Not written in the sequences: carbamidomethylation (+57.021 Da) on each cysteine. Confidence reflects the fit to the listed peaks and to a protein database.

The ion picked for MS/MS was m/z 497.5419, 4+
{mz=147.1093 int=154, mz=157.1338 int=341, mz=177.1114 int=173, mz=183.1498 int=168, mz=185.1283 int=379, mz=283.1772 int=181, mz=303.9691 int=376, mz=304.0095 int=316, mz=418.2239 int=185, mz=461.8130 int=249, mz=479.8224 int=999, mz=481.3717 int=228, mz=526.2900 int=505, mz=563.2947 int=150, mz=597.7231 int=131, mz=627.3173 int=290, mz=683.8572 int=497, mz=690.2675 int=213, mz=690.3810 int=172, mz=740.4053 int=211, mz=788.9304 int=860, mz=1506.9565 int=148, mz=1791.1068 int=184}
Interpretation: IALLPLLQAEHDRQTLR, probability 0.90
PTMs: none
Matched intensity: 45%
Backbone bonds with an ion: 6 of 16
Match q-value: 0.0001
Protein: NADH dehydrogenase [ubiquinone] 1 alpha subcomplex subunit 13 (ndufa13, Q6PC49)
Neutral mass: 1986.138 Da
Order not shown by the fragments: I1-A2, A9-R17
Annotation:
ion	m/z
a2	157.13
b2	185.13
y13^3+	526.29
y9^2+	563.29
y10^2+	627.32
y11^2+	683.86
y12^2+	740.41
y13^2+	788.93

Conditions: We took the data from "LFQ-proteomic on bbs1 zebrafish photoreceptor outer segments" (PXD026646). Organism of origin: Danio rerio. Sample conditions: material: photoreceptor outer segments (retina); genotype: bbs1 knockout; time: adult, 5 months; extract: sucrose gradient enriched outer segments. Cleavage enzyme: trypsin. Mass spectrometer Q Exactive HF, fragmentation HCD.